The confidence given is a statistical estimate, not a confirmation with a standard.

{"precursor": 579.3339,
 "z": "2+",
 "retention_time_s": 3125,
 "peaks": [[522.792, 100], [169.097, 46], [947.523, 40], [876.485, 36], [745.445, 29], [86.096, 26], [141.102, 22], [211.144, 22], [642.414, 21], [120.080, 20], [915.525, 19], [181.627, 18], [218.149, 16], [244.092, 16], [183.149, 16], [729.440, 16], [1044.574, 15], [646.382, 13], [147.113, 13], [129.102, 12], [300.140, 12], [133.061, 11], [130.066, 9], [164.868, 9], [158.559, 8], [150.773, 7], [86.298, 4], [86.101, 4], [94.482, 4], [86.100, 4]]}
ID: IPAMVDTLVAK [near certain]
Molecular formula: C52H92N12O15S | Calculated monoisotopic mass: 1156.6526 Da | Mass error: +0.6 ppm | Intensity explained: 71% | Bond coverage: 7 of 10 | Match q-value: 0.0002 | Measured neutral mass: 1156.653 Da
Peak assignments: 86.096 -> Imm-L/I, 129.102 -> y1-H2O+, 141.102 -> internal PA-CO, 147.113 -> y1+, 169.097 -> internal PA, 183.149 -> a2+, 211.144 -> b2+, 218.149 -> y2+, 300.140 -> internal PAM, 522.792 -> y10++, 646.382 -> y6+, 745.445 -> y7+, 876.485 -> y8+, 947.523 -> y9+, 1044.574 -> y10+

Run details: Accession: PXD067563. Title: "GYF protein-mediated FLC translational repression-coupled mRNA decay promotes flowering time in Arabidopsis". Biological source: Arabidopsis thaliana. Digestion of the proteins employed trypsin. Instrument = Orbitrap Eclipse; fragmentation = HCD.